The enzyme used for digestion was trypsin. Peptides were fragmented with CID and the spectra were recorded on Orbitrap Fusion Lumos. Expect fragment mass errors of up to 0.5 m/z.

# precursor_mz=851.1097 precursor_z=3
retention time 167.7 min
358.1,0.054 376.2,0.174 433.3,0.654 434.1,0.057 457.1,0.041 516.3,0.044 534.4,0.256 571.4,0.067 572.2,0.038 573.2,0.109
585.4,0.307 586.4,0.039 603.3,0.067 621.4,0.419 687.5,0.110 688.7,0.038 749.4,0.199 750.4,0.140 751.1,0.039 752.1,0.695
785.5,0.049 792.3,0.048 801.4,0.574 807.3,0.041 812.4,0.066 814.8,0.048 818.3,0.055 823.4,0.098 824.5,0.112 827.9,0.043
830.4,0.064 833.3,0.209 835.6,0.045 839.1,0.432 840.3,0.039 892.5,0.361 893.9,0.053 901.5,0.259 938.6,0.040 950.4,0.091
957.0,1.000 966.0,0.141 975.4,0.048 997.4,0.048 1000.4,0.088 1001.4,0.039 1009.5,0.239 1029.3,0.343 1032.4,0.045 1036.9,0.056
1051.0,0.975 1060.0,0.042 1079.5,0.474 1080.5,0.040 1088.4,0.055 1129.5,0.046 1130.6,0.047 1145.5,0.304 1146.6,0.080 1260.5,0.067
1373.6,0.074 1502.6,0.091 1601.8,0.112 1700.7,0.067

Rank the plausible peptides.
(tmt)-FEDQPEGIDLEVVTESTGK(tmt)
Match confidence: very strong, 99%

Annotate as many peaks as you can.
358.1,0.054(unknown) 376.2,0.174(y1) 433.3,0.654(y2) 434.1,0.057(y2 isotope) 457.1,0.041(unknown) 516.3,0.044(y3-H2O) 534.4,0.256(y3) 571.4,0.067(unknown) 572.2,0.038(unknown) 573.2,0.109(b8^2+)
585.4,0.307(unknown) 586.4,0.039(unknown) 603.3,0.067(unknown) 621.4,0.419(y4) 687.5,0.110(b10^2+) 688.7,0.038(unknown) 749.4,0.199(b4) 750.4,0.140(y5) 751.1,0.039(unknown) 752.1,0.695(b11^2+)
785.5,0.049(unknown) 792.3,0.048(unknown) 801.4,0.574(b12^2+) 807.3,0.041(unknown) 812.4,0.066(unknown) 814.8,0.048(unknown) 818.3,0.055(unknown) 823.4,0.098(unknown) 824.5,0.112(unknown) 827.9,0.043(unknown)
830.4,0.064(unknown) 833.3,0.209(unknown) 835.6,0.045(unknown) 839.1,0.432(unknown) 840.3,0.039(unknown) 892.5,0.361(b14-H2O^2+) 893.9,0.053(unknown) 901.5,0.259(b14^2+) 938.6,0.040(unknown) 950.4,0.091(y7)
957.0,1.000(b15-H2O^2+ or y16-H2O^2+) 966.0,0.141(y16^2+ or b15^2+) 975.4,0.048(b6) 997.4,0.048(unknown) 1000.4,0.088(b16-H2O^2+) 1001.4,0.039(unknown) 1009.5,0.239(b16^2+) 1029.3,0.343(unknown) 1032.4,0.045(b7) 1036.9,0.056(unknown)
1051.0,0.975(b17-H2O^2+) 1060.0,0.042(b17^2+) 1079.5,0.474(unknown) 1080.5,0.040(unknown) 1088.4,0.055(unknown) 1129.5,0.046(unknown) 1130.6,0.047(unknown) 1145.5,0.304(b8) 1146.6,0.080(b8 isotope) 1260.5,0.067(b9)
1373.6,0.074(b10) 1502.6,0.091(b11) 1601.8,0.112(b12) 1700.7,0.067(b13)

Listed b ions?
b4, b6, b7, b8, b9, b10, b11, b12, b13, b14, b16 and b17.

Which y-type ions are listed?
y1, y2, y3, y4, y5 and y7.